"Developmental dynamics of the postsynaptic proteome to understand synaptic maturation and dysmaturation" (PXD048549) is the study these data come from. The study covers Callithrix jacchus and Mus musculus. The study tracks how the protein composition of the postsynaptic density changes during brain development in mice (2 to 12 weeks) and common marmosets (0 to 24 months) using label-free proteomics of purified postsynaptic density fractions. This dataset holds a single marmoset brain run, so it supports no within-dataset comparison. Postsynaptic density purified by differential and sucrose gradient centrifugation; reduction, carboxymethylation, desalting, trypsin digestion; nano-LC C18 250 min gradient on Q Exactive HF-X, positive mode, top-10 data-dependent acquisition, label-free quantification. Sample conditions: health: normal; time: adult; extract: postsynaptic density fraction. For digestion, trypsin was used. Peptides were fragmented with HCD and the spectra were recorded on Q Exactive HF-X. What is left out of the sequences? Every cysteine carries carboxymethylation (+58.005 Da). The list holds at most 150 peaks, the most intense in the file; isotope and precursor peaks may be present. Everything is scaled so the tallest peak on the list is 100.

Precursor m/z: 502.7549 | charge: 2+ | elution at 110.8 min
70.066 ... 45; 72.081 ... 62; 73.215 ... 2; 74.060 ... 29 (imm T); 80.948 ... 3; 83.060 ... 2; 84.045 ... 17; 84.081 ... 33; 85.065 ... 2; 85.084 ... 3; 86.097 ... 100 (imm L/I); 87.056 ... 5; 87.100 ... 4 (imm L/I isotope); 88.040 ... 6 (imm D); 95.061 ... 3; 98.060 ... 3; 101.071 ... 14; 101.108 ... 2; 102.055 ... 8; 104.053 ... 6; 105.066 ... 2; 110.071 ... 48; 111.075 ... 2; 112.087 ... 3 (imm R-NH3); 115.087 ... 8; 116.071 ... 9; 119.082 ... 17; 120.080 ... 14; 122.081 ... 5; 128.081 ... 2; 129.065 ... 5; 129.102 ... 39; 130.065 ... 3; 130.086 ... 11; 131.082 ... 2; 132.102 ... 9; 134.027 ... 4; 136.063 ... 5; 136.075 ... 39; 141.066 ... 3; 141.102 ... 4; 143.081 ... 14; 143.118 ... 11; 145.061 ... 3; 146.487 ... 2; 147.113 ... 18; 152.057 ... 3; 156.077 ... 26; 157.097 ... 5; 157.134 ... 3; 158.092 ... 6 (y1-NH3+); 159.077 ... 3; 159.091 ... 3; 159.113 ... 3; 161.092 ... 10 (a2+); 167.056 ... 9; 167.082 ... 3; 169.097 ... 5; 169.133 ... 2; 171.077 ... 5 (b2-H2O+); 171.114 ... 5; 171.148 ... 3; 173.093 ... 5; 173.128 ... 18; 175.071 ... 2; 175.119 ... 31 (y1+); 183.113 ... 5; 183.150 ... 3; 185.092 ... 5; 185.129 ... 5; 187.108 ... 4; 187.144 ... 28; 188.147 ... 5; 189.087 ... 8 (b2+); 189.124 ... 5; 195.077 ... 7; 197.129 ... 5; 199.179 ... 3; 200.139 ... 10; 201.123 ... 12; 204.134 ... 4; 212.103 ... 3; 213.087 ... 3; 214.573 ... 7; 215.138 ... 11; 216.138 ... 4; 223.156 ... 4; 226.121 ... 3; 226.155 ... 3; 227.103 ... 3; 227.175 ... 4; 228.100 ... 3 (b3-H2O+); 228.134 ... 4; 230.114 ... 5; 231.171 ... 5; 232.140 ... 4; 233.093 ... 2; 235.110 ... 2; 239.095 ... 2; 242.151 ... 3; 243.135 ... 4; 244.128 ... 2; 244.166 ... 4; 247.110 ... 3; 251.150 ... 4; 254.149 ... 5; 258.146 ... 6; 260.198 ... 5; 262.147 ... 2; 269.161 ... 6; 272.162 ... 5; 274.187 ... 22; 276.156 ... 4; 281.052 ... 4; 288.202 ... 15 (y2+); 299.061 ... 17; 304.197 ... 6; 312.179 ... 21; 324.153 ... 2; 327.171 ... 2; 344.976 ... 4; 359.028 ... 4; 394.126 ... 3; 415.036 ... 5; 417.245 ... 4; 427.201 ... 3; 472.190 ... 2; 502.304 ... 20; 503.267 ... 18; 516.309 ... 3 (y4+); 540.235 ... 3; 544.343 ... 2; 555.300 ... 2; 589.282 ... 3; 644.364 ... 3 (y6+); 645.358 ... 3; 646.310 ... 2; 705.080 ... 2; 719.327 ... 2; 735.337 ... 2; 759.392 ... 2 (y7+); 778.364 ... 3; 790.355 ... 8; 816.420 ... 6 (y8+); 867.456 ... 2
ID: STGDGALDIR (prob. 98%)
Modifications: none
Elemental formula: C40H69N13O17
Monoisotopic mass: 1003.4934 Da
Explained intensity: 19%
Bond coverage: 6 of 9
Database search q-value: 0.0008
From protein: Leucine-rich repeat flightless-interacting protein 1 isoform 1 (LRRFIP1, U3E1J8)
Protein positions: 480-489
Neutral mass: 1003.495 Da
Residues the ladder does not order: S1-T2, G5-A6, L7-D8